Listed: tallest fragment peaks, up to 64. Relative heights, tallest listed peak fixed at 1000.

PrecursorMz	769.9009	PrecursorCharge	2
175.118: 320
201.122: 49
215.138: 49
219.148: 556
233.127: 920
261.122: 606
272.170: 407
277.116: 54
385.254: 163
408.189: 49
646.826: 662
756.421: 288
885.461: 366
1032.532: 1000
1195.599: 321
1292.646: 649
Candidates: {"FVPYFEEEILPR": "99%"}
Modified residues: none
Precursor error: +3.6 ppm
Bonds covered: 8 of 11
Order not shown by the fragments: F1-V2, E7-I9
Fragment assignments: y8+ = 1032.532 | int. PY-CO = 233.127 | y10++ = 646.826 | y10+ = 1292.646 | int. PY = 261.122 | a2+ = 219.148 | y2+ = 272.170 | y7+ = 885.461 | y9+ = 1195.599 | y1+ = 175.118 | y6+ = 756.421 | y3+ = 385.254 | int. FE = 277.116 | int. PYF = 408.189

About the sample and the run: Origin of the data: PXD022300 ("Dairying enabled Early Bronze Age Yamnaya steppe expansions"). Experimental condition: organism: Homo sapiens; material: dental calculus (ancient). The digestion used trypsin. The mass spectrometer was Q Exactive HF.